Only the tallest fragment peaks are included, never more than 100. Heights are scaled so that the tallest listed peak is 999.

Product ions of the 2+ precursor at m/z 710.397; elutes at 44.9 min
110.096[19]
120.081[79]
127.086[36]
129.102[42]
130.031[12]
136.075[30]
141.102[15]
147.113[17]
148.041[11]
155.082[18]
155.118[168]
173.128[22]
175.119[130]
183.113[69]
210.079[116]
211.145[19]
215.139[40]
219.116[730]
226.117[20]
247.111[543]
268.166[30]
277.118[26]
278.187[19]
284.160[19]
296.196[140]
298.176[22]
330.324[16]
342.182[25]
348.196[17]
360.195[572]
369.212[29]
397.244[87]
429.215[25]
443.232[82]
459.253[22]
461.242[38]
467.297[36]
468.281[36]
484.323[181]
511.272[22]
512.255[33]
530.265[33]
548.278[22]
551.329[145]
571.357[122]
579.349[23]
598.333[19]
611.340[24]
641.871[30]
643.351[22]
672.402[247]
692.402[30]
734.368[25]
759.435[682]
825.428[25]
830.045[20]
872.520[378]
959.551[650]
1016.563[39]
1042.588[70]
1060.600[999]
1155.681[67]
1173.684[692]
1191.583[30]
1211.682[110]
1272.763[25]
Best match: M(ox)VLTSLSTSPLVR
Estimated confidence: 0.99
Mods: oxidation on M1; Formula: C61H110N16O20S; Monoisotopic mass: 1418.7803 Da; Intensity explained: 82%; Bonds covered: 9 of 12; Protein: Zinc finger protein 704 (ZNF704, Q6ZNC4); Taxon: Homo sapiens; Precursor neutral mass: 1418.779 Da; Residues the ladder does not order: M1-V2, P10-V12
Peaks accounted for: 1060.600 [y10]; 219.116 [a2]; 1173.684 [y11]; 759.435 [y7]; 959.551 [y9]; 360.195 [b3]; 247.111 [b2]; 872.520 [y8]; 672.402 [y6]; 484.323 [y4]; 296.196 [b3-CH4SO]; 175.119 [y1]; 571.357 [y5]; 397.244 [b4-CH4SO]; 443.232 [b4-H2O]; 1042.588 [y10-H2O]; 183.113 [b2-CH4SO]; 1155.681 [y11-H2O]; 215.139 [int(LT)]; 461.242 [b4]; 467.297 [y4-NH3]; 530.265 [b5-H2O]; 342.182 [b3-H2O]; 548.278 [b5]; 298.176 [int(SPL)]; 643.351 [b6-H2O]; 211.145 [int(PL)]

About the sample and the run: Sample origin: Homo sapiens. Fragmentation | HCD.